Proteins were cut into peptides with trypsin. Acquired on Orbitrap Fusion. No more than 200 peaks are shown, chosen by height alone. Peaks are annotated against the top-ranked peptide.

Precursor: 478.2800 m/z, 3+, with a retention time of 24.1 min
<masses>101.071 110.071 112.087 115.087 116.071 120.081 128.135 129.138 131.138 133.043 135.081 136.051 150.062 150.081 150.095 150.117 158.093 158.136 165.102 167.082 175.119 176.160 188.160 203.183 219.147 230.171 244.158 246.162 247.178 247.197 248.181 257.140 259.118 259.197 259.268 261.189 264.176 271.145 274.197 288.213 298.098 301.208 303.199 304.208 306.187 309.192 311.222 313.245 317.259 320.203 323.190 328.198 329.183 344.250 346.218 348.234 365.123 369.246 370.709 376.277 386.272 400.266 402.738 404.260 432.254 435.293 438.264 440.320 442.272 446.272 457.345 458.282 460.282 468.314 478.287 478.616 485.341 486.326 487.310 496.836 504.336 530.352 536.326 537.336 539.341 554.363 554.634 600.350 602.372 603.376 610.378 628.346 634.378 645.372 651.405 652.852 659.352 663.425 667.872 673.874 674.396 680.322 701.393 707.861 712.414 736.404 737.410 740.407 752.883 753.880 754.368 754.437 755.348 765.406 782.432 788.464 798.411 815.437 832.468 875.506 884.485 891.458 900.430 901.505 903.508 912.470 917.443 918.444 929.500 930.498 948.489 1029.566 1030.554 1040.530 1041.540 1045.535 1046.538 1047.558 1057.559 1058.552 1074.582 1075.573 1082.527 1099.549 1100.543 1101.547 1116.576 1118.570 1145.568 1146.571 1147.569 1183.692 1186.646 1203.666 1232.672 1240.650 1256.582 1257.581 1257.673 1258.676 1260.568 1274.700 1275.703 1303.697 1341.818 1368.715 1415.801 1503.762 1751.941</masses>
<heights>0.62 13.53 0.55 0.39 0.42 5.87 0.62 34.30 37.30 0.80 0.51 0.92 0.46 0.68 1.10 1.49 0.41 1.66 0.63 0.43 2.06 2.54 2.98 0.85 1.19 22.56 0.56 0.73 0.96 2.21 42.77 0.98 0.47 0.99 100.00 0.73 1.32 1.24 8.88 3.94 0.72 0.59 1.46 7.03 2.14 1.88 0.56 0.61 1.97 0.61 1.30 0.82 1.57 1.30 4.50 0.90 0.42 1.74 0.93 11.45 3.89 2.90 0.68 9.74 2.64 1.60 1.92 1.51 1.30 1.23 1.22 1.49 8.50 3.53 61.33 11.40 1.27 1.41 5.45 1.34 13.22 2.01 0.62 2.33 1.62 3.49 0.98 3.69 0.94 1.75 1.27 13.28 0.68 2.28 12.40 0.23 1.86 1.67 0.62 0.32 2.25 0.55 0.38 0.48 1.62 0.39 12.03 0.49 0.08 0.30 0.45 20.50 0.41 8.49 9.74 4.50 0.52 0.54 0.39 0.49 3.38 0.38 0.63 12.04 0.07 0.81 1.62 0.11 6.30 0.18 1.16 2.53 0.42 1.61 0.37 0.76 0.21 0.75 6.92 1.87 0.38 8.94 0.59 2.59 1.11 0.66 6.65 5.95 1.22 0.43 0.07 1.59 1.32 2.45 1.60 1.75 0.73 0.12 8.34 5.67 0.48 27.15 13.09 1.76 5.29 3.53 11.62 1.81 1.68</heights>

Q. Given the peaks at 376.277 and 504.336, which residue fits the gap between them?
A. The residue matching the gap of 128.059 is glutamine (Q), residue mass 128.059.

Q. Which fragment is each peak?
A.
Q immonium	101.07
H immonium	110.07
R-NH3 immonium	112.09
F immonium	120.08
tag reporter	128.14
tag reporter	129.14
tag reporter	131.14
C(cam) immonium	133.04
tag ion	230.17
y2-NH3²⁺	244.16
b3²⁺	323.19
y1	376.28
b1	386.27
a2	457.35
b2-NH3	468.31
b2	485.34
y2-H2O	486.33
y2-NH3	487.31
y2	504.34
b3-NH3	628.35
y3-NH3	634.38
b3	645.37
y3	651.41
a4	754.44
b4-NH3	765.41
b4	782.43
y4	788.46
a5	901.51
b5-NH3	912.47
b5	929.50
b5 13C	930.50
y5	948.49
a6	1029.57
b6-NH3	1040.53
b6-NH3 13C	1041.54
y6	1047.56
b6	1057.56

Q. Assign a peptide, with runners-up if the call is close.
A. [TMT6plex]-RVC[Carbamidomethyl]HFQK[TMT6plex] (99%)

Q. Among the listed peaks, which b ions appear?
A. b1, b2, b3, b4, b5 and b6.

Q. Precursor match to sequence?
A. Calculation gives m/z 478.2798, hence an error of +0.5 ppm.

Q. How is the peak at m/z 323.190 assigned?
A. That's b3²⁺ at m/z 323.190, in other words the first 3 residues (RVC), charge 2+.

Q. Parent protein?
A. Molybdopterin molybdenumtransferase (moeA, O31703), residues 16 to 22.